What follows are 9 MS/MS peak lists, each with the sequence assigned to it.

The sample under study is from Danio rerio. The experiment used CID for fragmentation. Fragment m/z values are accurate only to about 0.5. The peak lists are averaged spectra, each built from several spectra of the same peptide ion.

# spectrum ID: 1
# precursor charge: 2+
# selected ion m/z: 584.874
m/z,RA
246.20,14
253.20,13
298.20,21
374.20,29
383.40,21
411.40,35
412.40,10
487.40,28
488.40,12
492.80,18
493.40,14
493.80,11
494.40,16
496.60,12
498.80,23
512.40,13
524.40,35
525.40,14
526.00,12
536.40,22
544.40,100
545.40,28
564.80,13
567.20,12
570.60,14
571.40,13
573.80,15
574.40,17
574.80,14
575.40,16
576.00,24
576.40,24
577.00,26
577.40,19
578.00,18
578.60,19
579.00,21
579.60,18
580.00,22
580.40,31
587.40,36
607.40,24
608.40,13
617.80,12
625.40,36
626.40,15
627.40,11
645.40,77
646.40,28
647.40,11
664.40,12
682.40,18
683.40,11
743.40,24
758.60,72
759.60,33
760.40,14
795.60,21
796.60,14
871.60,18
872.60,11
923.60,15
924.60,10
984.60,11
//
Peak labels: 246.20 (y2), 298.20 (b3), 374.20 (y3), 383.40 (a4), 411.40 (b4), 412.40 (b4 isotope), 487.40 (y4), 488.40 (y4 isotope), 524.40 (b5), 525.40 (b5 isotope), 544.40 (y5), 545.40 (y5 isotope), 576.00 (precursor-H2O++), 607.40 (b6-H2O), 625.40 (b6), 626.40 (b6 isotope), 645.40 (y6), 646.40 (y6 isotope), 664.40 (b7-H2O), 682.40 (b7), 758.60 (y7), 759.60 (y7 isotope), 795.60 (b8), 796.60 (b8 isotope), 871.60 (y8), 872.60 (y8 isotope), 923.60 (b9), 924.60 (b9 isotope), 984.60 (y9)
Peptide: LALIITGIQAR [very strong]
Modified residues: none | Formula: C53H97N15O14 | Monoisotopic mass: 1167.7339 Da | Explained intensity: 57%

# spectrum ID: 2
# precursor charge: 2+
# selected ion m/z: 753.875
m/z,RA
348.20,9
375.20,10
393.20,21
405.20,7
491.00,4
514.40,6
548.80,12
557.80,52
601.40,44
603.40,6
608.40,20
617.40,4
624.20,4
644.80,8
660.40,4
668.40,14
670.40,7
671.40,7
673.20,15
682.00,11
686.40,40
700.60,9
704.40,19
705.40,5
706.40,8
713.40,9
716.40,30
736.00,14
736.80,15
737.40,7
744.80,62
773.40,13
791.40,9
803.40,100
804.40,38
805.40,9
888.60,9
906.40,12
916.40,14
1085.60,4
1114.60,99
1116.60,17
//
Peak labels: 375.20 (b4-H2O), 393.20 (b4), 405.20 (y3), 548.80 (y10-H2O++), 557.80 (y10++), 601.40 (y5), 608.40 (y11++), 682.00 (y12++), 686.40 (b7-H2O), 704.40 (b7), 705.40 (b7 isotope), 716.40 (y6), 744.80 (precursor-H2O++), 773.40 (b8-H2O), 791.40 (b8), 803.40 (y7), 804.40 (y7 isotope), 906.40 (b9), 916.40 (y8), 1085.60 (b11-NH3), 1114.60 (y10)
Peptide: GSFTPTISDPVTER [very strong]
Modified residues: none | Formula: C65H103N17O24 | Monoisotopic mass: 1505.7362 Da | Explained intensity: 77%

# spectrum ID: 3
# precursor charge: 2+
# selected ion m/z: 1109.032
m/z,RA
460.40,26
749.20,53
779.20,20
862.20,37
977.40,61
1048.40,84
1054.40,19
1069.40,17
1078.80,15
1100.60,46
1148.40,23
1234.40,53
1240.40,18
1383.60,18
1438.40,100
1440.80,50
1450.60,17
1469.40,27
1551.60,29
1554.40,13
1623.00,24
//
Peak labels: 460.40 (y4), 749.20 (y6), 779.20 (b7), 862.20 (y7), 977.40 (y8), 1048.40 (y9), 1234.40 (y11), 1240.40 (b12), 1438.40 (y13), 1450.60 (b14-H2O), 1551.60 (y14)
Peptide: GYTSWAIGM[Oxidation]SVADLC[Carbamidomethyl]ESILK [strong]
Modified residues: oxidation on M9 and carbamidomethylation on C15 | Formula: C97H153N23O32S2 | Monoisotopic mass: 2216.0493 Da | Explained intensity: 66% | Protein's organism: Danio rerio

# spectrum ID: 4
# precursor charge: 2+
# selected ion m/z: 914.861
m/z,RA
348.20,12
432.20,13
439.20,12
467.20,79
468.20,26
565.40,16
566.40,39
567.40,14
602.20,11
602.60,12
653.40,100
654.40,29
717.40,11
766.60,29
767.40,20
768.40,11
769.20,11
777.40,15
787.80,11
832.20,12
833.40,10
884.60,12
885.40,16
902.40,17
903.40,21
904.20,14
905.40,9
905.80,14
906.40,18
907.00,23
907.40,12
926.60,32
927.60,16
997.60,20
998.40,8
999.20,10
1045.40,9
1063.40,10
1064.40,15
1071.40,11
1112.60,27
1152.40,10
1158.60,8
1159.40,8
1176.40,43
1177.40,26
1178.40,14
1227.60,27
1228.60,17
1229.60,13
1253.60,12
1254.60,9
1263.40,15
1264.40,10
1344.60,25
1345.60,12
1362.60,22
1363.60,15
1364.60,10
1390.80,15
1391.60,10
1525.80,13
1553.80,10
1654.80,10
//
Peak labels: 439.20 (b3), 467.20 (y3), 468.20 (y3 isotope), 566.40 (y4), 567.40 (y4 isotope), 602.20 (b4), 653.40 (y5), 654.40 (y5 isotope), 717.40 (b5), 766.60 (y6), 777.40 (y12++), 832.20 (b6), 885.40 (b7-H2O), 903.40 (b7), 905.80 (precursor-H2O++), 926.60 (y7), 927.60 (y7 isotope), 997.60 (y8), 998.40 (y8 isotope), 1045.40 (b8-H2O), 1063.40 (b8), 1112.60 (y9), 1176.40 (b9), 1177.40 (b9 isotope), 1227.60 (y10), 1228.60 (y10 isotope), 1263.40 (b10), 1264.40 (b10 isotope), 1344.60 (b11-H2O), 1345.60 (b11-H2O isotope), 1362.60 (b11), 1363.60 (b11 isotope), 1390.80 (y11), 1525.80 (b12), 1553.80 (y12), 1654.80 (b13)
Peptide: DC[Carbamidomethyl]YYDDAC[Carbamidomethyl]LSVYER [very strong]
Modified residues: carbamidomethylation on C2 and carbamidomethylation on C8 | Formula: C77H109N19O29S2 | Monoisotopic mass: 1827.7080 Da | Explained intensity: 70%

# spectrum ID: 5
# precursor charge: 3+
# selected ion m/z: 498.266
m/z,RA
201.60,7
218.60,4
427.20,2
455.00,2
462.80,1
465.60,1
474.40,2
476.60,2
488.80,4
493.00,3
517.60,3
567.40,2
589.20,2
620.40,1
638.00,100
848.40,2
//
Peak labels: 488.80 (y9++), 638.00 (y12++), 848.40 (y8)
Peptide: AM[Oxidation]PSNKPLASAYVK [strong]
Modified residues: oxidation on M2 | Formula: C66H109N17O20S | Monoisotopic mass: 1491.7756 Da | Explained intensity: 76%

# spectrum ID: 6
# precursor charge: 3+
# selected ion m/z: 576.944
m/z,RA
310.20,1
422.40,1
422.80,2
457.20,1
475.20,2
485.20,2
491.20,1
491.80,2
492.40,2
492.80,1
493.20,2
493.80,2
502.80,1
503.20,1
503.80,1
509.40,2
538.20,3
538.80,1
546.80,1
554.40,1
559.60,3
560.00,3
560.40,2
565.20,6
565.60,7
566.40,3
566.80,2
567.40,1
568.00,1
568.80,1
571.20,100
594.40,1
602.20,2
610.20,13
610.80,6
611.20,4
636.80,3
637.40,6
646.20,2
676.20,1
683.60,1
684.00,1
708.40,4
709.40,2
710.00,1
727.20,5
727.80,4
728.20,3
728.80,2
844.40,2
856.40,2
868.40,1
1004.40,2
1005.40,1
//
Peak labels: 493.20 (b4-NH3), 509.40 (y5), 560.00 (y11++), 571.20 (precursor-H2O+++), 610.20 (y12++), 637.40 (y7), 708.40 (y8), 709.40 (y8 isotope)
Peptide: QFSFTHIC[Carbamidomethyl]AGASAFGK [very strong]
Modified residues: carbamidomethylation on C8 | Formula: C78H113N21O22S | Monoisotopic mass: 1727.8090 Da | Explained intensity: 58%

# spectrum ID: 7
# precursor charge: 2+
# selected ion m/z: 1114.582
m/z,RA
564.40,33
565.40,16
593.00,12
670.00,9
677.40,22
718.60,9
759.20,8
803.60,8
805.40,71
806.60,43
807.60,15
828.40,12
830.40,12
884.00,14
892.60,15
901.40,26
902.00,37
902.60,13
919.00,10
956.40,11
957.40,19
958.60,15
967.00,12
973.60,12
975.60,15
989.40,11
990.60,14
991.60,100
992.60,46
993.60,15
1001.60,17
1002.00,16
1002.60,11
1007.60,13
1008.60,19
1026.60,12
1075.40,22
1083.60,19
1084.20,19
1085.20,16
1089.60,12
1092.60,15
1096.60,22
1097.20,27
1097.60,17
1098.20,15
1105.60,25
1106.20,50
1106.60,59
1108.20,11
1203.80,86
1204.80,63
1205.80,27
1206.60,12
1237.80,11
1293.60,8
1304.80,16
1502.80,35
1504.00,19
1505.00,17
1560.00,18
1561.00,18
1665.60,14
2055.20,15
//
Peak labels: 564.40 (y4), 565.40 (y4 isotope), 677.40 (y5), 805.40 (y6 or b9-H2O), 901.40 (y17++), 973.60 (y8-H2O), 991.60 (y8), 992.60 (y8 isotope), 1001.60 (y19++), 1007.60 (b11-H2O), 1008.60 (b11-NH3), 1089.60 (y9-NH3), 1106.60 (y9), 1203.80 (y10), 1204.80 (y10 isotope), 1237.80 (b13), 1304.80 (y11), 1502.80 (y13), 1504.00 (y13 isotope), 1560.00 (y14), 1561.00 (y14 isotope)
Peptide: IIAEGANGPTTPDADKIFIER [very strong]
Modified residues: none | Formula: C98H158N26O33 | Monoisotopic mass: 2227.1485 Da | Explained intensity: 50%

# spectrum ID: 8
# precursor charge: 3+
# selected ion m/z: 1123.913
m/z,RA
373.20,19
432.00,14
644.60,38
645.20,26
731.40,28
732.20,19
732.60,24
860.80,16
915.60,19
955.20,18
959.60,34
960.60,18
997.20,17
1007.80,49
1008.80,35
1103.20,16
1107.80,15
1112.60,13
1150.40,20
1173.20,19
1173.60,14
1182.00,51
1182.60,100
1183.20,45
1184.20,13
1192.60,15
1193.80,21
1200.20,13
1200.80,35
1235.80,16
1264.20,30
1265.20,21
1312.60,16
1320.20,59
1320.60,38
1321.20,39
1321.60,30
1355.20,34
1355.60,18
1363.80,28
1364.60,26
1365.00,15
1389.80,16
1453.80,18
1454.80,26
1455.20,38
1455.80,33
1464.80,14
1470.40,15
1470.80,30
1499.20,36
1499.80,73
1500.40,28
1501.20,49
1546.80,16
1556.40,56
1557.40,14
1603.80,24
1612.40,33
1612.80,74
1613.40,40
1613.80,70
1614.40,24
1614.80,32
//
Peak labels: 373.20 (y3), 432.00 (b5), 644.60 (y6), 731.40 (y7), 860.80 (b19++), 959.60 (y18++), 1007.80 (y9), 1008.80 (y9 isotope), 1103.20 (y21++), 1173.20 (b25-H2O++), 1182.00 (b25++), 1200.20 (y23++), 1320.20 (b27++), 1363.80 (y12 or b28++), 1454.80 (b30-H2O++), 1499.20 (b31++), 1546.80 (b32-H2O++), 1612.80 (b33++)
Peptide: LGGGM[Oxidation]PGLSQGPPTDAPAVDTAEQVYISSLALLK [strong]
Modified residues: oxidation on M5 | Formula: C148H241N37O50S | Monoisotopic mass: 3368.7174 Da | Explained intensity: 30%

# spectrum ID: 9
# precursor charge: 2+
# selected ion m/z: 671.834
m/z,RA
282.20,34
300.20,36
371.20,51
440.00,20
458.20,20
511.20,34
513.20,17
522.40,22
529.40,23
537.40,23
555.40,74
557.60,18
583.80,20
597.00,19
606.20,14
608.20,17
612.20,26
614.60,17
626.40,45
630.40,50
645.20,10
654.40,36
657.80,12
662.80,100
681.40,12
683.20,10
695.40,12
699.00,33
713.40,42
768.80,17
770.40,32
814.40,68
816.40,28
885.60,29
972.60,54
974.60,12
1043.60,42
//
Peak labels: 282.20 (b3-H2O), 300.20 (b3), 371.20 (y3 or b4), 458.20 (y4 or b5), 511.20 (b6-H2O), 522.40 (y11++), 529.40 (b6), 537.40 (y5-H2O), 555.40 (y5), 626.40 (y6), 630.40 (b7), 662.80 (precursor-H2O++), 695.40 (y7-H2O), 713.40 (y7), 770.40 (b9-H2O), 814.40 (y8), 885.60 (y9 or b10), 972.60 (y10), 1043.60 (y11)
Peptide: [Acetyl]-ASVASATSAPSSHK [very strong]
Modified residues: acetylation on the N-terminus | Formula: C55H91N17O22 | Monoisotopic mass: 1341.6525 Da | Explained intensity: 70%